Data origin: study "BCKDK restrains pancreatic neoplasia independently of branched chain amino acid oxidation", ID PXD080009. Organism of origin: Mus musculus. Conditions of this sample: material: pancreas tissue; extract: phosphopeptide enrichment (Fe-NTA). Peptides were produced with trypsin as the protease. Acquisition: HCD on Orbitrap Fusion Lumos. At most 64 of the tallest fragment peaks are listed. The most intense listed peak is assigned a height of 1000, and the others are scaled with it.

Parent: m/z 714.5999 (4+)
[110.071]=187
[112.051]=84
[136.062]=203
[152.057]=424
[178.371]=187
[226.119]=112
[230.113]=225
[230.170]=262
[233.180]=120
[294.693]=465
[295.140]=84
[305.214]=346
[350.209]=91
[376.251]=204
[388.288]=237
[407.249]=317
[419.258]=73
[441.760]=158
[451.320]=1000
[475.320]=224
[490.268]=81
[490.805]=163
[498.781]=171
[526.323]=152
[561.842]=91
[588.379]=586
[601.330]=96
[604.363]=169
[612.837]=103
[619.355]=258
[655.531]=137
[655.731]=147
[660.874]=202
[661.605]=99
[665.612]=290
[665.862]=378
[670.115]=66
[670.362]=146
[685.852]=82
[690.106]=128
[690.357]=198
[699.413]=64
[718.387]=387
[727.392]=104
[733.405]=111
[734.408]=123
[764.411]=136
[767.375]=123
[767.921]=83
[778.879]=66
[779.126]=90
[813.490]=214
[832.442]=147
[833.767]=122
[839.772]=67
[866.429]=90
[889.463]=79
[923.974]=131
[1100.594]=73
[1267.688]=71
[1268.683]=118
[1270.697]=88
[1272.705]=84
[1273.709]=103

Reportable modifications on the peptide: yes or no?
Yes. Present: a TMTpro tag on the N-terminus, a TMTpro tag on K2, phosphorylation on T7, phosphorylation on S12 and a TMTpro tag on K16.

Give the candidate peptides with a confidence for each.
[TMTpro]-NK[TMTpro]EAADT[Phospho]DVENS[Phospho]PQHK[TMTpro]
Assignment confidence: 99%

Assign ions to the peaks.
110.071 = imm(H), 226.119 = int(PQ), 294.693 = y2++, 305.214 = cleaved tag, 350.209 = y3-NH3++, 407.249 = y4++, 419.258 = b1+, 441.760 = y5-H3PO4++, 451.320 = y1+, 490.805 = b3++, 498.781 = y6-H3PO4++, 526.323 = b4++, 561.842 = b5++, 588.379 = y2+, 612.837 = y8-H3PO4++, 619.355 = b6++, 660.874 = b7-H3PO4++, 690.106 = prec-H3PO4++++, 690.357 = prec-H3PO4++++ isotope, 699.413 = y3-NH3+, 718.387 = b8-H3PO4++, 767.375 = b8++, 767.921 = b9-H3PO4++, 813.490 = y4+, 832.442 = b10-H3PO4++, 889.463 = b11-H3PO4++